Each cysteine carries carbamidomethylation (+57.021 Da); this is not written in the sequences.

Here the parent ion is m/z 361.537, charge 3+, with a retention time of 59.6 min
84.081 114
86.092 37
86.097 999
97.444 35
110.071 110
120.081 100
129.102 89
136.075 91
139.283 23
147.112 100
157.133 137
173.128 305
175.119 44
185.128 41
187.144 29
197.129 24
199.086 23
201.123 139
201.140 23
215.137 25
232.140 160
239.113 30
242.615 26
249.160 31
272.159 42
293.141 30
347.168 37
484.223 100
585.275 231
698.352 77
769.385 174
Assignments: 175.119 = y1, 232.140 = y2, 347.168 = y3, 484.223 = y4, 242.615 = y4 2+, 585.275 = y5, 293.141 = y5 2+, 698.352 = y6, 769.385 = y7, 201.123 = b2, 173.128 = a2, 157.133 = internal-IA-CO, 185.128 = internal-IA, 187.144 = internal-IT-CO, 197.129 = internal-IT-H2O, 215.137 = internal-IT, 239.113 = internal-TH, 272.159 = internal-SIA, 86.097 = imm L/I, 110.071 = imm H
Possible identities:
  LSIAITHDGR 0.99
Modified residues: none
Molecular formula: C46H79N15O15
Calculated mass: 1081.5880 Da
Intensity explained: 81%
Cleavages seen: 8 of 9
Species: Plasmodium berghei
Residues whose order the peaks leave open: L1-S2

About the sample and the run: Proteins were proteolysed with trypsin. Spectra from Q Exactive Plus.